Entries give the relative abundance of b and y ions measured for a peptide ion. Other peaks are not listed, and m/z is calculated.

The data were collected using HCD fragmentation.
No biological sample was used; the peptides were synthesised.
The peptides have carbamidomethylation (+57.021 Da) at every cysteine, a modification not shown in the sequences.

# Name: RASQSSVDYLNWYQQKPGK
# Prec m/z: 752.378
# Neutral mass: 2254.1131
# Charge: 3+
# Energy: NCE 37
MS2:
147.113	12 (y1+)
204.134	17 (y2+)
301.187	50 (y3+)
309.154	3 (b6++)
429.282	12 (y4+)
443.236	6 (b4+)
530.268	7 (b5+)
557.341	6 (y5+)
617.300	11 (b6+)
685.399	8 (y6+)
704.336	4 (b12++)
716.369	7 (b7+)
831.396	100 (b8+)
848.462	10 (y7+)
994.459	32 (b9+)
1107.543	7 (b10+)
1221.586	17 (b11+)
//

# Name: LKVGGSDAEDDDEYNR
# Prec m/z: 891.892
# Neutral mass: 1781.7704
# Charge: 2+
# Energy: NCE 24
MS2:
175.119	7 (y1+)
242.186	75 (b2+)
289.162	8 (y2+)
341.255	44 (b3+)
398.276	7 (b4+)
452.225	13 (y3+)
455.298	6 (b5+)
542.330	8 (b6+)
581.268	35 (y4+)
657.357	30 (b7+)
696.295	32 (y5+)
721.769	9 (y13++)
728.394	6 (b8+)
771.303	54 (y14++)
811.322	31 (y6+)
835.350	44 (y15++)
857.436	14 (b9+)
926.349	21 (y7+)
972.463	22 (b10+)
1055.391	24 (y8+)
1087.490	11 (b11+)
1126.428	43 (y9+)
1202.517	26 (b12+)
1241.455	16 (y10+)
1328.487	14 (y11+)
1385.509	21 (y12+)
1442.530	100 (y13+)
1541.599	96 (y14+)
//

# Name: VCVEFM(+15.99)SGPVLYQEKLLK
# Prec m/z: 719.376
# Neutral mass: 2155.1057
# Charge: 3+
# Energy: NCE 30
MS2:
147.113	28 (y1+)
187.144	10 (y3++)
260.106	100 (b2+)
260.197	21 (y2+)
359.175	15 (b3+)
373.281	11 (y3+)
488.217	18 (b4+)
615.876	11 (y10++)
630.419	10 (y5+)
635.286	10 (b5+)
687.903	18 (y12++)
758.477	16 (y6+)
761.421	27 (y13++)
834.955	50 (y14++)
899.476	46 (y15++)
921.540	37 (y7+)
949.011	54 (y16++)
1029.026	12 (y17++)
1034.625	39 (y8+)
1230.746	22 (y10+)
1374.799	24 (y12+)
//

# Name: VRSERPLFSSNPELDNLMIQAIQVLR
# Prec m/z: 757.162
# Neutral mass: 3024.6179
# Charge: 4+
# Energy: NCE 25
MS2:
175.119	21 (y1+)
288.203	16 (y2+)
387.271	18 (y3+)
414.259	10 (y7++)
470.801	24 (y8++)
500.592	11 (b13+++)
515.330	33 (y4+)
536.321	7 (y9++)
538.286	11 (b14+++)
576.629	6 (b15+++)
614.643	14 (b16+++)
628.414	40 (y5+)
637.336	33 (b11++)
652.338	100 (b17+++)
696.018	12 (b18+++)
699.451	49 (y6+)
733.712	11 (b19+++)
750.384	35 (b13++)
800.078	33 (b21+++)
806.926	12 (b14++)
827.510	77 (y7+)
864.439	31 (b15++)
913.481	10 (b24+++)
921.461	81 (b16++)
940.594	43 (y8+)
978.003	60 (b17++)
1043.523	66 (b18++)
1071.634	36 (y9+)
1100.065	16 (b19++)
1199.613	9 (b21++)
//

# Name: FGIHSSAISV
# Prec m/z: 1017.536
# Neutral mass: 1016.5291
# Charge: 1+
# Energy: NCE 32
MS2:
205.097	1 (b2+)
205.118	1 (y2+)
455.240	50 (b4+)
542.272	40 (b5+)
629.304	20 (b6+)
700.341	100 (b7+)
813.425	51 (b8+)
870.468	2 (y9+)
900.457	15 (b9+)
//

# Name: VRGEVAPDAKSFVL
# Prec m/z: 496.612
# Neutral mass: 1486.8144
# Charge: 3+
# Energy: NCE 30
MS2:
132.102	40 (y1+)
221.624	1 (b4++)
231.170	5 (y2+)
256.177	2 (b2+)
271.158	2 (b5++)
306.677	3 (b6++)
313.198	1 (b3+)
438.745	47 (y8++)
442.241	29 (b4+)
474.263	1 (y9++)
512.283	2 (b10++)
541.309	62 (b5+)
555.799	6 (b11++)
593.366	4 (y5+)
612.346	100 (b6+)
629.333	12 (b12++)
664.403	9 (y6+)
678.867	4 (b13++)
779.430	12 (y7+)
824.426	11 (b8+)
876.483	24 (y8+)
895.463	13 (b9+)
1023.558	2 (b10+)
//

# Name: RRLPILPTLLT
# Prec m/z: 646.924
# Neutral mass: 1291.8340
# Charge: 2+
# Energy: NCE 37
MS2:
120.066	4 (y1+)
233.150	13 (y2+)
313.210	5 (b2+)
318.719	6 (b5++)
375.261	28 (b6++)
423.787	19 (b7++)
426.294	7 (b3+)
474.311	92 (b8++)
530.853	100 (b9++)
544.334	11 (y5+)
587.395	52 (b10++)
636.430	8 (b5+)
749.514	26 (b6+)
947.615	6 (b8+)
1060.699	17 (b9+)
1136.740	3 (y10+)
//

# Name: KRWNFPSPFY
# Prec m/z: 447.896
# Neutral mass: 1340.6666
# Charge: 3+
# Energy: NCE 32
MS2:
182.081	100 (y1+)
329.150	6 (y2+)
366.701	11 (b5++)
415.227	32 (b6++)
458.743	45 (b7++)
507.269	12 (b8++)
580.804	4 (b9++)
585.326	6 (b4+)
732.394	28 (b5+)
829.447	16 (b6+)
916.479	18 (b7+)
//

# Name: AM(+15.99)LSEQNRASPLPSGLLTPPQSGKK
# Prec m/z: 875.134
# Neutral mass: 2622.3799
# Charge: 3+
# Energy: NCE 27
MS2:
147.113	2 (y1+)
219.080	22 (b2+)
275.208	1 (y2+)
332.164	9 (b3+)
332.229	2 (y3+)
371.216	10 (y7++)
419.196	4 (b4+)
419.261	3 (y4+)
421.740	3 (y8++)
478.282	1 (y9++)
509.243	2 (b9++)
547.320	1 (y5+)
548.238	3 (b5+)
552.759	14 (b10++)
563.335	3 (y11++)
601.285	17 (b11++)
655.377	86 (y13++)
657.827	25 (b12++)
706.354	3 (b13++)
741.425	100 (y7+)
749.870	4 (b14++)
760.446	16 (y15++)
778.380	17 (b15++)
803.962	5 (y16++)
834.922	25 (b16++)
842.473	59 (y8+)
891.464	15 (b17++)
917.531	2 (y18++)
941.988	15 (b18++)
946.441	3 (b8+)
955.557	31 (y9+)
974.552	5 (y19++)
1017.478	6 (b9+)
1038.582	7 (y20++)
1068.641	7 (y10+)
1103.103	6 (y21++)
1104.510	27 (b10+)
1125.663	9 (y11+)
1146.619	19 (y22++)
1203.161	23 (y23++)
1212.695	9 (y12+)
1309.747	42 (y13+)
1314.647	54 (b12+)
1422.832	2 (y14+)
1519.884	2 (y15+)
1555.753	2 (b15+)
1668.837	1 (b16+)
1882.969	2 (b18+)
//